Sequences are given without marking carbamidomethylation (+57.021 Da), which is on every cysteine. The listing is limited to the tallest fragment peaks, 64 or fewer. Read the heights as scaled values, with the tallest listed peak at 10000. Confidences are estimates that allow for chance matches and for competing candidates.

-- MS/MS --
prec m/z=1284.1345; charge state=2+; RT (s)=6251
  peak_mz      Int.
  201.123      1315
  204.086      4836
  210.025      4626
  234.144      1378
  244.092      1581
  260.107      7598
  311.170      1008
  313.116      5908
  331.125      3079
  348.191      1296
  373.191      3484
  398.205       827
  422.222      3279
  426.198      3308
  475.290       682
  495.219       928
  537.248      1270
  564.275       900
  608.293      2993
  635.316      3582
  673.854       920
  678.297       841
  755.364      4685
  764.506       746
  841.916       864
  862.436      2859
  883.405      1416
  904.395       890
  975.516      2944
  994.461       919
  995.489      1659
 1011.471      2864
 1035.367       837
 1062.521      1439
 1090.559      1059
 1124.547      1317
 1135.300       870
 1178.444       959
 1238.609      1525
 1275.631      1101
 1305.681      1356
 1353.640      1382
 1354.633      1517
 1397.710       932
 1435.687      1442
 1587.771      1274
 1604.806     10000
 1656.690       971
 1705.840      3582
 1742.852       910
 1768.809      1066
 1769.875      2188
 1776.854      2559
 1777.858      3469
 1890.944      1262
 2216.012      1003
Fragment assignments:
234.144,y2 +SK
475.290,y4 +LQ
635.316,y5 +C
975.516,y8 +INL
1090.559,y9 +D
1305.681,y11 +SK
1604.806,y14 +PSD
1776.854,y16 +AT
1062.521,y19(2+) +FSL
244.092,b2 +DQ
331.125,b3 +S
678.297,b6 +LFS
862.436,b8 +LA
1705.840,b16
1587.771,y14-NH3
313.116,b3-H2O
426.198,b4-H2O
1275.631,precursor-NH3(2+)
201.123,int(SL)
348.191,int(SLF)
1777.858,y16 isotope
Proposed peptides:
1) DQSLFSLATPSDSKDINLCLQSK | 0.99
Monoisotopic mass: 2566.2585 Da; Mass error: -1.6 ppm; Cleavages seen: 14 of 22; From protein: Pentraxin family member (CRP, B5X672); Position in protein: 70-92; Neutral mass: 2566.254 Da; Residues the ladder does not order: D1-Q2, F5-S6, P10-D12, S13-K14, N17-L18, L20-Q21, S22-K23

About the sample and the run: Taxonomy: Salmo salar. Experimental condition: material: blood plasma. enzyme=trypsin. Tandem mass spectra were obtained on Q Exactive.